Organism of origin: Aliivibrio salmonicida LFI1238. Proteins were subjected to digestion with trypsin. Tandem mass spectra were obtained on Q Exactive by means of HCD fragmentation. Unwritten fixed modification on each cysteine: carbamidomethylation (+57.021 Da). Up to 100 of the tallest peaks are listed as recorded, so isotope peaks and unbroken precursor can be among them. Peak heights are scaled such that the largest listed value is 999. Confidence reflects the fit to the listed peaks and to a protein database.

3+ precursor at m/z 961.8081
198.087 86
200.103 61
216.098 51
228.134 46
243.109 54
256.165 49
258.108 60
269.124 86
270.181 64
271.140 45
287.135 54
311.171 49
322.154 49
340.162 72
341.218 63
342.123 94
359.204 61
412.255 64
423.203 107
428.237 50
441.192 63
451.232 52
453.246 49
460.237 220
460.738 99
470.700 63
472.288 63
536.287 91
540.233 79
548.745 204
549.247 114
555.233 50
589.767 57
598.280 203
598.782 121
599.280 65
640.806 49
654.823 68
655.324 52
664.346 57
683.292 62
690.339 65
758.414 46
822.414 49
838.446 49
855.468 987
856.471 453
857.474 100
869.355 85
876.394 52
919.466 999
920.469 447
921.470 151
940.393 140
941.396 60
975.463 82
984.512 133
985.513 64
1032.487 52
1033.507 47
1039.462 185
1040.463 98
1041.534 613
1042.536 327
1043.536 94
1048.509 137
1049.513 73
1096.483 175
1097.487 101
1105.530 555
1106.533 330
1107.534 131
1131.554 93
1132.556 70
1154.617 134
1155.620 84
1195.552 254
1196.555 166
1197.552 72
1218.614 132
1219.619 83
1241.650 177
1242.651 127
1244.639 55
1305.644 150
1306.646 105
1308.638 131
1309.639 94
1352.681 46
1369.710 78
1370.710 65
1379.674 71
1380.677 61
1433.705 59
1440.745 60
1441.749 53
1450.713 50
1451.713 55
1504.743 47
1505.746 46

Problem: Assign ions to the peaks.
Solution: 322.154 = y2 | 423.203 = y3 | 536.287 = y4 | 664.346 = y5 | 822.414 = y7 | 919.466 = y8 | 460.237 = y8++ | 1048.509 = y9 | 1105.530 = y10 | 1218.614 = y11 | 1305.644 = y12 | 1433.705 = y13 | 1504.743 = y14 | 342.123 = b3 | 441.192 = b4 | 555.233 = b5 | 683.292 = b6 | 869.355 = b8 | 940.393 = b9 | 470.700 = b9++ | 1039.462 = b10 | 1096.483 = b11 | 548.745 = b11++ | 1195.552 = b12 | 598.280 = b12++ | 1308.638 = b13 | 654.823 = b13++ | 1379.674 = b14 | 690.339 = b14++ | 1450.713 = b15 | 359.204 = y3-CH4SO | 472.288 = y4-CH4SO | 758.414 = y7-CH4SO | 855.468 = y8-CH4SO | 428.237 = y8-CH4SO++ | 451.232 = y8-H2O++ | 984.512 = y9-CH4SO | 1041.534 = y10-CH4SO | 1154.617 = y11-CH4SO | 1241.650 = y12-CH4SO | 1369.710 = y13-CH4SO | 1440.745 = y14-CH4SO | 876.394 = b9-CH4SO | 975.463 = b10-CH4SO | 1032.487 = b11-CH4SO | 540.233 = b11-NH3++ | 1131.554 = b12-CH4SO | 589.767 = b12-NH3++ | 1244.639 = b13-CH4SO | 198.087 = QS-H2O internal | 200.103 = AQ internal | 216.098 = QS internal | 228.134 = AVG internal | 243.109 = NQ internal | 256.165 = VGV internal | 258.108 = GEA internal | 269.124 = AQS-H2O internal | 270.181 = GVI internal | 271.140 = AAQ internal | 287.135 = AQS internal | 341.218 = GVIA internal | 460.738 = y8++ 13C | 549.247 = b11++ 13C | 598.782 = b12++ 13C | 599.280 = b12++ 13C2 | 655.324 = b13++ 13C | 856.471 = y8-CH4SO 13C | 857.474 = y8-CH4SO 13C2 | 920.469 = y8 13C | 921.470 = y8 13C2 | 941.396 = b9 13C | 985.513 = y9-CH4SO 13C | 1040.463 = b10 13C | 1042.536 = y10-CH4SO 13C | 1043.536 = y10-CH4SO 13C2 | 1049.513 = y9 13C | 1097.487 = b11 13C | 1106.533 = y10 13C | 1107.534 = y10 13C2 | 1132.556 = b12-CH4SO 13C | 1155.620 = y11-CH4SO 13C | 1196.555 = b12 13C | 1197.552 = b12 13C2 | 1219.619 = y11 13C | 1242.651 = y12-CH4SO 13C | 1306.646 = y12 13C | 1309.639 = b13 13C | 1370.710 = y13-CH4SO 13C | 1380.677 = b14 13C | 1441.749 = y14-CH4SO 13C | 1451.713 = b15 13C | 1505.746 = y14 13C

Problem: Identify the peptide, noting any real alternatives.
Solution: GHM[Oxidation]VNQGEAVGVIAAQSIGEPGTQLTM[Oxidation]R
Posterior probability: 0.99

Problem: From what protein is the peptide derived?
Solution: DNA-directed RNA polymerase subunit beta' (rpoC, B6ENR2), residues 906 to 933.